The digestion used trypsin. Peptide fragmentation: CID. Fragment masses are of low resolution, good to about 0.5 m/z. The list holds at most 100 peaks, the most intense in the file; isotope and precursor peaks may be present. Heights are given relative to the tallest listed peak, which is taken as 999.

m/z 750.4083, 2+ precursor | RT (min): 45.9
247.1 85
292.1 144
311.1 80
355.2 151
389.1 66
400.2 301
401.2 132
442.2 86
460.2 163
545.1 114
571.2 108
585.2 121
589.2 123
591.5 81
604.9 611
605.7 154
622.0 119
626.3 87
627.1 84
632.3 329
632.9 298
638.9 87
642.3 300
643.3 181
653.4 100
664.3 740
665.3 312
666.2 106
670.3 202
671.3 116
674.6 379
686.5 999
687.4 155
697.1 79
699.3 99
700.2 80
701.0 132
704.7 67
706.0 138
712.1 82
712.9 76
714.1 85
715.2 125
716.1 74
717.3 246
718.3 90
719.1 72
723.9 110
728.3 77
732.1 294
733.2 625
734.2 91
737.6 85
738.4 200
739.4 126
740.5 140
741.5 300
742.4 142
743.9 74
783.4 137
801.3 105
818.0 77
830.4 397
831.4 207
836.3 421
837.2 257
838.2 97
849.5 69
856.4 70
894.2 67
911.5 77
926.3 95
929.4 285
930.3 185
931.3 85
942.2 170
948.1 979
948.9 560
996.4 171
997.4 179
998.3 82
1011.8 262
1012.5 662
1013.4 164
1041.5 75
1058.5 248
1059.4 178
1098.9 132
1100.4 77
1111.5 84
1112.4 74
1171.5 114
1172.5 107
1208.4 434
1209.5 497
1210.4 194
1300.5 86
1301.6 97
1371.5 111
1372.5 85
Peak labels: {"311.1": "b3-18", "389.1": "y3", "442.2": "b4", "460.2": "y4", "571.2": "b5", "589.2": "y5", "653.4": "b6-17", "670.3": "b6", "671.3": "b6 iso1", "686.5": "y12^2", "699.3": "y6-18", "717.3": "y6", "718.3": "y6 iso1", "741.5": "precursor-18^2", "783.4": "b7", "830.4": "y7", "831.4": "y7 iso1", "929.4": "y8", "930.3": "y8 iso1", "1041.5": "y9-17", "1058.5": "y9", "1059.4": "y9 iso1", "1111.5": "b10", "1112.4": "b10 iso1", "1171.5": "y10", "1300.5": "y11", "1371.5": "y12", "1372.5": "y12 iso1"}
Best match: KAEIEVLQEAVDR [99%]
Chemical formula: C64H110N18O23
Calculated monoisotopic mass: 1498.7991 Da
Error: +1.9 ppm
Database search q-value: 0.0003
Observed mass: 1498.802 Da
Order not fixed by the main ion series: V11-R13